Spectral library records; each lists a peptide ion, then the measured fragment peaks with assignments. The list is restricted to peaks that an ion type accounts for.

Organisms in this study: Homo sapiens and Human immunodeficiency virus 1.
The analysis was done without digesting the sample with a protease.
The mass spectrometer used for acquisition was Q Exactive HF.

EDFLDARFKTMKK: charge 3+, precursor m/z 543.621
mz:1124.617 ab:1000 "y9+"
mz:1009.595 ab:802 "y8+"
mz:1384.773 ab:690 "y11+"
mz:120.081 ab:628 "imm(F)"
mz:129.102 ab:556 "y1-H2O+"
mz:1237.706 ab:477 "y10+"
mz:1106.611 ab:374 "y9-H2O+"
mz:1464.727 ab:244 "b12-H2O+"
mz:991.585 ab:205 "y8-H2O+"
mz:1482.734 ab:191 "b12+"
mz:1499.800 ab:177 "y12+"
mz:147.113 ab:157 "y1+"
mz:1219.695 ab:147 "y10-H2O+"
mz:1366.763 ab:145 "y11-H2O+"
mz:130.086 ab:133 "y1-NH3+"
mz:227.066 ab:123 "b2-H2O+"
mz:245.076 ab:109 "b2+"
mz:374.134 ab:91 "b3-H2O+"
mz:507.295 ab:90 "y4+"
mz:217.082 ab:50 "a2+"
mz:275.207 ab:42 "y2+"
mz:503.308 ab:42 "internal ARFK"
mz:376.186 ab:41 "internal DFL"
mz:260.142 ab:39 "internal MK"
mz:938.558 ab:34 "y7+"
mz:1104.545 ab:32 "b9-H2O+"
mz:392.145 ab:31 "b3+"
Conf.: 99%